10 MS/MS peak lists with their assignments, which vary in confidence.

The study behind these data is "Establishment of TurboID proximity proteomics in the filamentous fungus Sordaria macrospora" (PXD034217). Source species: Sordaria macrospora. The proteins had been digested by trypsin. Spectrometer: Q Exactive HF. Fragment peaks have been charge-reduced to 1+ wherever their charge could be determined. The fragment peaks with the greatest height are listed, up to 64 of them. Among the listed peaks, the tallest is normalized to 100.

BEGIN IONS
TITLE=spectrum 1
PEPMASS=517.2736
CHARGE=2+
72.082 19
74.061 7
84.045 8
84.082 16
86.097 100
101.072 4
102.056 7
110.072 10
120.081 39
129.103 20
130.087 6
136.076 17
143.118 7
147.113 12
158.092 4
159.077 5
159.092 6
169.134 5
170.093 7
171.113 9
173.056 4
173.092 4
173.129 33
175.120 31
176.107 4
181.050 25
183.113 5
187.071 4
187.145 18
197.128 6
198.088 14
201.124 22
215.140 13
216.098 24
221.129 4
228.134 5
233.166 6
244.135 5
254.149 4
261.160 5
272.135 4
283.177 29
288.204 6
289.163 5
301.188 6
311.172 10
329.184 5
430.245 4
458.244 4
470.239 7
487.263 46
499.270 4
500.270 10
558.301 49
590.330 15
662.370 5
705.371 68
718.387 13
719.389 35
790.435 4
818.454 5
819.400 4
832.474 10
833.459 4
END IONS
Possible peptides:
1. GGTLFAPTNR (prob. 95%)
Mods: none; Calculated mass: 1032.5352 Da; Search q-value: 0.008; Residues whose order the peaks leave open: G1-T3, P7-T8
Marked peaks: 74.061 is imm(T), 86.097 is imm(L/I), 120.081 is imm(F), 158.092 is y1-17, 159.077 is internal GT, 175.120 is y1, 187.145 is internal TL-28, 197.128 is internal TL-18, 198.088 is b3-18, 215.140 is internal TL, 216.098 is b3, 233.166 is internal LF-28, 261.160 is internal LF, 272.135 is y2-17, 289.163 is y2, 301.188 is a4, 311.172 is b4-18, 329.184 is b4, 458.244 is b5-18, 470.239 is y4-17, 487.263 is y4, 558.301 is y5, 705.371 is y6, 818.454 is y7

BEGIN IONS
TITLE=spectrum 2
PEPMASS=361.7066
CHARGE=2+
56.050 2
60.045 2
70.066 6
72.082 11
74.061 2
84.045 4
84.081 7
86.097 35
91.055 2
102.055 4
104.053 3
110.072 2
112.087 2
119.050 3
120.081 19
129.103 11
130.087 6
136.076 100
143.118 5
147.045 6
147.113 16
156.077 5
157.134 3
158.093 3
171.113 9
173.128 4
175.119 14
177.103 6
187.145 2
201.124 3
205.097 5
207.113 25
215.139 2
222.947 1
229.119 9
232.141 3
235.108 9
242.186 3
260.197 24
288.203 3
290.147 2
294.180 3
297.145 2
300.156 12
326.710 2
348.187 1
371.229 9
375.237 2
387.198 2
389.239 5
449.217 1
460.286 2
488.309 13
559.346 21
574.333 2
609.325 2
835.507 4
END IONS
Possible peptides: unknown

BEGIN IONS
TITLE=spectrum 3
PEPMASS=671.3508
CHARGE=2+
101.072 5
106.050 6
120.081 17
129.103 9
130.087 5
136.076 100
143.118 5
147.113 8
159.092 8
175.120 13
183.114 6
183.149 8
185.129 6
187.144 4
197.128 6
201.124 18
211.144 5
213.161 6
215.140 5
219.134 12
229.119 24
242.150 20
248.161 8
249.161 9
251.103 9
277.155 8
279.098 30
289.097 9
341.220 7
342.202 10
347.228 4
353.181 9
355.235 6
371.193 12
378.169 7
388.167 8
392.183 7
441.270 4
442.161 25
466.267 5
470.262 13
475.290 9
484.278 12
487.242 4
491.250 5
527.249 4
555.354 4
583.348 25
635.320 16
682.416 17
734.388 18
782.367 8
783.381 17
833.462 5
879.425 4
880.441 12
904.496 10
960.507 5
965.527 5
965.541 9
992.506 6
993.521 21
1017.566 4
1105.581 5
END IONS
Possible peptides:
1. VELQLVYDYLS (prob. 95%)
Mods: none; Calculated mass: 1340.6864 Da; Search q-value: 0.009; Residues whose order the peaks leave open: V1-E2, Y7-D8
Marked peaks: 101.072 is imm(Q), 106.050 is y1, 136.076 is imm(Y), 201.124 is a2, 219.134 is y2, 229.119 is b2, 341.220 is internal QLV, 342.202 is b3, 353.181 is internal ELQ-18, 355.235 is internal LQL, 371.193 is internal ELQ, 378.169 is internal VYD, 392.183 is internal DYL, 442.161 is internal YDY, 470.262 is b4, 484.278 is internal ELQL, 491.250 is internal LVYD, 555.354 is a5, 583.348 is b5, 682.416 is b6, 960.507 is b8

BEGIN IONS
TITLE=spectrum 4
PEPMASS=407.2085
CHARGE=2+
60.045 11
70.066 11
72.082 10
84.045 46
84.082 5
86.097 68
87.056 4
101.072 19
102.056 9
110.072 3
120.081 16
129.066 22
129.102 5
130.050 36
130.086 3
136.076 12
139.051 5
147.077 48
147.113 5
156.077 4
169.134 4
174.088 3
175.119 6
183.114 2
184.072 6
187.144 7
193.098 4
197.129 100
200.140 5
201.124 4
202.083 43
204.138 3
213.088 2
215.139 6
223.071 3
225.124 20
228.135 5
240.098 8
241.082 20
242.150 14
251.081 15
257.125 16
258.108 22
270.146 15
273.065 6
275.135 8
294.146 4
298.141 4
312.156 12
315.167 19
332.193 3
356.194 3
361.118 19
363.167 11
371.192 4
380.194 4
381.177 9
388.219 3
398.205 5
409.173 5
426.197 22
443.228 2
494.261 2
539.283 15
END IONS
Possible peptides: no confident match

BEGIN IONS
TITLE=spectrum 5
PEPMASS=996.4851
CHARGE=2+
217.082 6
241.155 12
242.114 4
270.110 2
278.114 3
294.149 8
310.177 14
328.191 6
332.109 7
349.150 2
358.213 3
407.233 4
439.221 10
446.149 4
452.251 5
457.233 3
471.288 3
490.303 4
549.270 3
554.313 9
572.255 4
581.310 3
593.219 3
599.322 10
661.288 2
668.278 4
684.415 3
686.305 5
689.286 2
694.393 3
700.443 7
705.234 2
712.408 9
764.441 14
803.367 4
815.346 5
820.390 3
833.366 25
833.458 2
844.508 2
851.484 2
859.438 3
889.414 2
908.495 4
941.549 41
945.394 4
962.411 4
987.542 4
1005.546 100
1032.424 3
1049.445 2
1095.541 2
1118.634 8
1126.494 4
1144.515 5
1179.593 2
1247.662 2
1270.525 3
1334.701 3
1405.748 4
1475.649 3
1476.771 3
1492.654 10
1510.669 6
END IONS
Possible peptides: unidentified

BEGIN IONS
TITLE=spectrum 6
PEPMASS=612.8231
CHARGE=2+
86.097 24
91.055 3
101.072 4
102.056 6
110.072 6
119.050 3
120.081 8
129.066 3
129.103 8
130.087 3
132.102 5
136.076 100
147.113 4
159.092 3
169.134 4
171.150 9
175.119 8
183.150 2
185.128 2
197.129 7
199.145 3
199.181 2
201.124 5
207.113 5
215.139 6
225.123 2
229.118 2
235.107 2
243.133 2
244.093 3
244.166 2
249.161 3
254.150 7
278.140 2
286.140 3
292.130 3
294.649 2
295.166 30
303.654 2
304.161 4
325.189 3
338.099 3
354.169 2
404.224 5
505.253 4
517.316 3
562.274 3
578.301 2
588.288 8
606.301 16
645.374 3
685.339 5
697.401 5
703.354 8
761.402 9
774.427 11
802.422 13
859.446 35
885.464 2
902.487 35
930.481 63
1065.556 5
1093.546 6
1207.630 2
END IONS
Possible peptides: not identified

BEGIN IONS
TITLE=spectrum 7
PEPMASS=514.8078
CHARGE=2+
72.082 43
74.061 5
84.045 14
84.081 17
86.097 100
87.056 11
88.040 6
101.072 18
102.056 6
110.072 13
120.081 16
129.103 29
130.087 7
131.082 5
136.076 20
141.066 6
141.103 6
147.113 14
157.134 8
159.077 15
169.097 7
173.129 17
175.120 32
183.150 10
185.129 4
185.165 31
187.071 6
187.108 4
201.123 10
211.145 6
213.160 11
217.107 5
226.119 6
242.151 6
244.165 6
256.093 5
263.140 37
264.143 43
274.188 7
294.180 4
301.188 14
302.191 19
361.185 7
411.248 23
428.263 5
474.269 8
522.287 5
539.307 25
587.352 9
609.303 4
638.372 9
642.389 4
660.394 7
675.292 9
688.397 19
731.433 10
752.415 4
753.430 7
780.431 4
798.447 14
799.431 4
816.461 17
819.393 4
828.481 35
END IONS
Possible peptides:
1. ISPAALESIK (prob. 55%)
Marked peaks: 84.045 is imm(E-18), 84.081 is imm(K-17), 86.097 is imm(L/I), 102.056 is imm(E), 129.103 is y1-18, 130.087 is y1-17, 147.113 is y1, 173.129 is a2, 201.123 is b2, 642.389 is y6-18, 660.394 is y6, 731.433 is y7, 828.481 is y8

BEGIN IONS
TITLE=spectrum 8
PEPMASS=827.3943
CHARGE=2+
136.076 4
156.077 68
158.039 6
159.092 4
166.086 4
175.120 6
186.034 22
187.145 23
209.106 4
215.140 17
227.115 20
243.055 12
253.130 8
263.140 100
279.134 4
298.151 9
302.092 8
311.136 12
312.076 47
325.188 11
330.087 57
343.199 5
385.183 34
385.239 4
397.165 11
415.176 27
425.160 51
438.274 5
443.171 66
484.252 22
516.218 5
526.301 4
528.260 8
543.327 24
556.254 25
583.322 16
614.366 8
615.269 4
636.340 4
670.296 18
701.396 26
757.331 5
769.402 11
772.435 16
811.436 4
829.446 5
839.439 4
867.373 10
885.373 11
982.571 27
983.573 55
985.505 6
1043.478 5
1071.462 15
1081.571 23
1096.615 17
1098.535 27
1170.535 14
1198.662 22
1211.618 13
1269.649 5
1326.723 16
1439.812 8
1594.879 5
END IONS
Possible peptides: unidentified

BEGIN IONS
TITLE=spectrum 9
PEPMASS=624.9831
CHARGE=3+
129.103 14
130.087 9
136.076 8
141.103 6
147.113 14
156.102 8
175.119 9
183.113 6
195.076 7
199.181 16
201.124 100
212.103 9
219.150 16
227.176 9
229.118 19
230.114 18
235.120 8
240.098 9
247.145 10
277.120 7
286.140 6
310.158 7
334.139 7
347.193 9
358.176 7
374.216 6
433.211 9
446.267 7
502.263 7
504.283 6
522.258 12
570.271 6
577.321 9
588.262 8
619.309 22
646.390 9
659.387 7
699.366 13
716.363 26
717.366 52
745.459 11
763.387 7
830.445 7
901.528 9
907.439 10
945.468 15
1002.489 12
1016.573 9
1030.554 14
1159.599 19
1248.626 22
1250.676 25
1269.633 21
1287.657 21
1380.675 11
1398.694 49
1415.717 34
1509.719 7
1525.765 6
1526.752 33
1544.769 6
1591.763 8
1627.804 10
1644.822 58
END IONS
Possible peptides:
1. DITQQQEEELRDQIK (prob. 95%)
Mods: none; Calculated mass: 1871.9225 Da; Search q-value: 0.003; Residues whose order the peaks leave open: D1-I2, T3-Q4, E8-L10, R11-I14
Marked peaks: 129.103 is y1-18, 130.087 is y1-17, 147.113 is y1, 201.124 is a2, 212.103 is internal TQ-18, 229.118 is b2, 230.114 is internal TQ, 358.176 is internal TQQ, 619.309 is precursor-17^3, 659.387 is y5, 763.387 is y12-18^2, 1030.554 is y8, 1159.599 is y9, 1287.657 is y10, 1398.694 is y11-17, 1415.717 is y11, 1525.765 is y12-18, 1526.752 is y12-17, 1627.804 is y13-17, 1644.822 is y13

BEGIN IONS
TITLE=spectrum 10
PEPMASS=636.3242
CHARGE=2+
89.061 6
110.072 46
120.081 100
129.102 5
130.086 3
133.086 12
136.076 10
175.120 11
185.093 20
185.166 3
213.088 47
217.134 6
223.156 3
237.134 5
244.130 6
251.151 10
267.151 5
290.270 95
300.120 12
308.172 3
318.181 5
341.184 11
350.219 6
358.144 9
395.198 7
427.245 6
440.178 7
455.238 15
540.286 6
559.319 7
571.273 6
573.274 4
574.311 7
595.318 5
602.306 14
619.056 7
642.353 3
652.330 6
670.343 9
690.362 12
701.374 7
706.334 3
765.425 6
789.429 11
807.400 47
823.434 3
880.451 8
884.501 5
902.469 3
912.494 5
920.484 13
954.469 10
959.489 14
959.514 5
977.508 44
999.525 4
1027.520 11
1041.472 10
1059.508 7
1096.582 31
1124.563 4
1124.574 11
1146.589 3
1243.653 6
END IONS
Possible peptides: none found